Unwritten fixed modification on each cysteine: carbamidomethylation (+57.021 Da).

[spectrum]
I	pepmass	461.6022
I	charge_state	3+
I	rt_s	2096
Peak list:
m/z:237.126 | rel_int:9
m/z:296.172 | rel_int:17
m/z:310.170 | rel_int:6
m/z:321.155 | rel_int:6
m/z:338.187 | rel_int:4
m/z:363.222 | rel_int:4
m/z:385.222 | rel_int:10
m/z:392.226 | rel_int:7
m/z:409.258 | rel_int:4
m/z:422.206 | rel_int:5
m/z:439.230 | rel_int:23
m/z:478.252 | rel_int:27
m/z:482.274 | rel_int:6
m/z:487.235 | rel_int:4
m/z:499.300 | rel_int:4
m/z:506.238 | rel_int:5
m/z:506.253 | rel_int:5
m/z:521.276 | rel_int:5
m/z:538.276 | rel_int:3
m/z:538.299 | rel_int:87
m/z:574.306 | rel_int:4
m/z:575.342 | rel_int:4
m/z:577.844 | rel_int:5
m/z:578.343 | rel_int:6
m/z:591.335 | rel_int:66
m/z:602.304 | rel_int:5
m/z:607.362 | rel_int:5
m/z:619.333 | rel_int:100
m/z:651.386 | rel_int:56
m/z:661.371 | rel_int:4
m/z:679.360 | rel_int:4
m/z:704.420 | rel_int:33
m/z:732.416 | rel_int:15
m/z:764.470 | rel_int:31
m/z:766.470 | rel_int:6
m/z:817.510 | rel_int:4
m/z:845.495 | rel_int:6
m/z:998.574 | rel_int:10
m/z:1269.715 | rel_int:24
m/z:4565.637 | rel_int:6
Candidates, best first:
1) LDRPHLIVTYR (prob. 99%)
Mods: none
Formula: C63H103N19O16
Precursor mass error: +1.3 ppm
Matched intensity: 81%
Measured neutral mass: 1381.785 Da
Order not fixed by the main ion series: Y10-R11
Peak labels: {"y2": 338.187, "y3": 439.230, "y4": 538.299, "y5": 651.386, "y6": 764.470, "y8": 998.574, "y9++": 577.844, "y10": 1269.715, "b3": 385.222, "b4": 482.274, "b5": 619.333, "b5++": 310.170, "b6": 732.416, "b7": 845.495, "y2-NH3": 321.155, "y3-NH3": 422.206, "y4-NH3": 521.276, "b5-NH3": 602.304, "a5": 591.335, "a6": 704.420, "a7": 817.510, "y9++ M+1": 578.343}

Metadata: The sample analysed here came from Adineta vaga. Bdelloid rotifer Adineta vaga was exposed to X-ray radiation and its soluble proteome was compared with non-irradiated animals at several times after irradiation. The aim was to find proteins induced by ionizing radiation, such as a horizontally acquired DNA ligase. Recorded for this sample: material: whole animal soluble protein extract. enzyme=trypsin. Analysis was carried out on timsTOF Pro.